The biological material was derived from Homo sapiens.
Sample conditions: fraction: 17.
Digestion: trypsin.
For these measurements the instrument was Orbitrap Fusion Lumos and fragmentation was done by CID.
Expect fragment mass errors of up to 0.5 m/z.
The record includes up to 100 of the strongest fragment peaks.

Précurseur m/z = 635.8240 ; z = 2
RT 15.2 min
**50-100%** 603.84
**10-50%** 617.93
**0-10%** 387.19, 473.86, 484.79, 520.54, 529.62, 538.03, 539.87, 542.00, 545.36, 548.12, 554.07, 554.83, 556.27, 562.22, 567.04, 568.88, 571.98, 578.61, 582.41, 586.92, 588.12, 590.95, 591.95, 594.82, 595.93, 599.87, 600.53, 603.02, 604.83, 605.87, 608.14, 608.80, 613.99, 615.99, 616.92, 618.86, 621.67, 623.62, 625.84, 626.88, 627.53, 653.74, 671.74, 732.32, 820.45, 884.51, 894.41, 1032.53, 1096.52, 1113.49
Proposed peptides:
#1 [TMT6plex]-M[Oxidation]LQHEPDR: very likely, 95%
Modified residues: a TMT 6/10/11-plex tag on the N-terminus and oxidation on M1
Monoisotopic mass: 1269.6339 Da
Error: -0.3 ppm
Explained intensity: 9%
Protein match: Protein pelota homolog (PELO, Q9BRX2)
Protein positions: 284-291
Taxon: Homo sapiens
Measured neutral mass: 1269.633 Da
Order not shown by the fragments: M1-E5, P6-D7
Ion assignments:
m/z 387.19: y(3)
m/z 884.51: b(5)
m/z 1096.52: b(7)
m/z 626.88: precursor-18(2+)